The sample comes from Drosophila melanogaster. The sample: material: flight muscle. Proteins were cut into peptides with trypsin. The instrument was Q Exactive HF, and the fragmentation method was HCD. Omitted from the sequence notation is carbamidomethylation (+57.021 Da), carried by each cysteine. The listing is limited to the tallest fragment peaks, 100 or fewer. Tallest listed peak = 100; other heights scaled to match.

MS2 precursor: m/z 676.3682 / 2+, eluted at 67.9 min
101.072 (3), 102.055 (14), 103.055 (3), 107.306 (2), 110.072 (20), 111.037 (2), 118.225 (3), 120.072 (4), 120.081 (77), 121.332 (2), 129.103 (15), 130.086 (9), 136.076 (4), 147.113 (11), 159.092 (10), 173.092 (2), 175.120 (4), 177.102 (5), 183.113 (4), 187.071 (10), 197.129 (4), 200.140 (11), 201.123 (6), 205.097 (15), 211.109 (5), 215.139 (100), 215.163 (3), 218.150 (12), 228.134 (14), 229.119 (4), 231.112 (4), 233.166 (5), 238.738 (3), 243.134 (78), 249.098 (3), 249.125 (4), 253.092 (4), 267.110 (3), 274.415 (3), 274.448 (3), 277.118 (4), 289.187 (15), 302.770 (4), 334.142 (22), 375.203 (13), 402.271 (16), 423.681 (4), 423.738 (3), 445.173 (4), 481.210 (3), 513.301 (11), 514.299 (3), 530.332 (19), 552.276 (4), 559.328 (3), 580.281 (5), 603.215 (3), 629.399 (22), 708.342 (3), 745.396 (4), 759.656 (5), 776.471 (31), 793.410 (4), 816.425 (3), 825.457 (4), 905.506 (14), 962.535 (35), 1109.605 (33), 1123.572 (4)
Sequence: LEFGEFVQLAAK
Confidence in the match: firm
Modifications: none | Monoisotopic mass: 1350.7184 Da | Precursor mass error: +2.6 ppm | Bonds covered: 10 of 11 | Source protein: Troponin C, isoform 3 (TpnC73F, P47949) | Protein positions: 67-78 | Neutral mass: 1350.722 Da
Peak assignments: 101.072: imm Q; 102.055: imm E; 120.081: imm F; 129.103: y1-H2O; 130.086: y1-NH3; 147.113: y1; 177.102: int. FG-CO; 187.071: int. GE; 200.140: y2-H2O; 201.123: y2-NH3; 205.097: int. FG; 215.139: a2; 218.150: y2; 228.134: int. VQ; 243.134: b2; 249.125: int. EF-CO; 277.118: int. EF; 289.187: y3; 334.142: int. EFG; 375.203: int. FVQ; 402.271: y4; 481.210: int. FGEF; 513.301: y5-NH3; 530.332: y5; 629.399: y6; 776.471: y7; 905.506: y8; 962.535: y9; 1109.605: y10